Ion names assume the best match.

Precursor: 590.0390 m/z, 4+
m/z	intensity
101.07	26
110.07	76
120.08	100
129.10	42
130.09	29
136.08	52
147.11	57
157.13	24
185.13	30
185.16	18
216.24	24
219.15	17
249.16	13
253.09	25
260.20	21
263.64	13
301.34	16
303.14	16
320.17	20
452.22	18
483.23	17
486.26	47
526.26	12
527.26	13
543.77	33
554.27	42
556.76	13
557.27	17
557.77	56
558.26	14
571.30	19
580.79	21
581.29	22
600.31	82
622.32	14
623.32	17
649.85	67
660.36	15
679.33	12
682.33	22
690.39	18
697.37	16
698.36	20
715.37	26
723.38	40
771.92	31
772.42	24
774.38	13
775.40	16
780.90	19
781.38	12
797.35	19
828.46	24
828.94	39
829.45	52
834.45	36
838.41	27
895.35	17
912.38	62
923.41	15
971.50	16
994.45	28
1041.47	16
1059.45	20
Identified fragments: y1 147.11, y2 260.20, y7 834.45, y8 971.50, y8²⁺ 486.26, y9²⁺ 543.77, y10²⁺ 600.31, y11²⁺ 649.85, y12²⁺ 723.38, y13²⁺ 780.90, y14²⁺ 838.41, b2 320.17, b3 483.23, b4 554.27, b5 682.33, b6 797.35, b7 912.38, b8 1059.45, y1-H2O 129.10, y1-NH3 130.09, b2-NH3 303.14, b7-NH3 895.35, internal DH 253.09, imm(Q) 101.07, imm(H) 110.07, imm(F) 120.08, imm(Y) 136.08
Plausible peptides: {"YRYAQDDFVLDHSECRVLK": "99%"}
Molecular formula: C104H157N29O32S
Error: -0.1 ppm
Intensity explained: 57%
Cleavages seen: 13 of 18
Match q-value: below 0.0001
Organism: Mus musculus
Measured neutral mass: 2356.127 Da
Further peaks fit a co-eluting peptide: QDRTLTIVDTGIGM(+15.99)TK/3 at m/z 588.98, with y4 452.22, y6 622.32, b6 715.37, b7 828.46

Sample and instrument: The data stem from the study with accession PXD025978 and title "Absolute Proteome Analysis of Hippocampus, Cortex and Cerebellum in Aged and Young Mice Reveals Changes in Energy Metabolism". Sample: Mus musculus. Sample details: strain: C57BL/10J; extract: SDS lysate, MED FASP LysC and trypsin digest. Proteins were proteolysed with trypsin. The spectra come from Q Exactive HF, and fragmentation was by HCD.